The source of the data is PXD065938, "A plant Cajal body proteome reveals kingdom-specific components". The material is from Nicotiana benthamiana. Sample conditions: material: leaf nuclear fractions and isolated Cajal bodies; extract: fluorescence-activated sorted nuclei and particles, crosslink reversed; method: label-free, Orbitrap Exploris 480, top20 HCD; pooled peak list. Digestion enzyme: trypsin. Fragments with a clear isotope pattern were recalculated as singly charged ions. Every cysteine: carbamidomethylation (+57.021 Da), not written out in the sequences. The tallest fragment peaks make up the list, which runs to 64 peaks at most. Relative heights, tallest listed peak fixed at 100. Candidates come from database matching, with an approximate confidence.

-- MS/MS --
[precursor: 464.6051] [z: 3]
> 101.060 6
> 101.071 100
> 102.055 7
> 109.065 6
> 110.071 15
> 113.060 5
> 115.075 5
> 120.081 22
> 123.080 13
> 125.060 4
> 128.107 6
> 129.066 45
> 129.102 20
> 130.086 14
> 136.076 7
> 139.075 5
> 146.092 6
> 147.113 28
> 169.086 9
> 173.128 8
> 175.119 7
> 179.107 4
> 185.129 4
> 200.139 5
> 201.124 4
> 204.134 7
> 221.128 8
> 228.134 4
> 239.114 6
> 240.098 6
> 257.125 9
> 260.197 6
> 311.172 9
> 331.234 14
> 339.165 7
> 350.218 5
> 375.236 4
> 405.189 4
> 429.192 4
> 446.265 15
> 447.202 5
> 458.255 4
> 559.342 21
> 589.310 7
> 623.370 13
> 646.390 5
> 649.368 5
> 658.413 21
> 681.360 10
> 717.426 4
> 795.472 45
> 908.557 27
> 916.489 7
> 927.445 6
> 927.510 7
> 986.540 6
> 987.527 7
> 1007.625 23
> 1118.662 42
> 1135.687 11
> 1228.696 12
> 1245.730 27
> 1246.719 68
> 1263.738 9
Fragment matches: a2 = 101.071, imm H = 110.071, b2 = 129.066, y1-H2O = 129.102, y1-NH3 = 130.086, y1 = 147.113, int. AL = 185.129, int. QV-CO = 200.139, int. QV = 228.134, b3-H2O = 239.114, b3-NH3 = 240.098, b3 = 257.125, y2 = 260.197, y3 = 331.234, int. VLH = 350.218, y4 = 446.265, y5 = 559.342, y11-H2O++ = 623.370, y6 = 658.413, y7 = 795.472, y8 = 908.557, y9 = 1007.625, y10-NH3 = 1118.662, y10 = 1135.687, y11-H2O = 1245.730, y11-NH3 = 1246.719, y11 = 1263.738
Likeliest peptide: GAQQVLHVLDALK (prob. 99%)
Modifications: none
Elemental formula: C62H106N18O18
Theoretical neutral mass: 1390.7932 Da
Matched intensity: 70%
Bonds covered: 11 of 12
Observed mass: 1390.793 Da
Residues the ladder does not order: G1-A2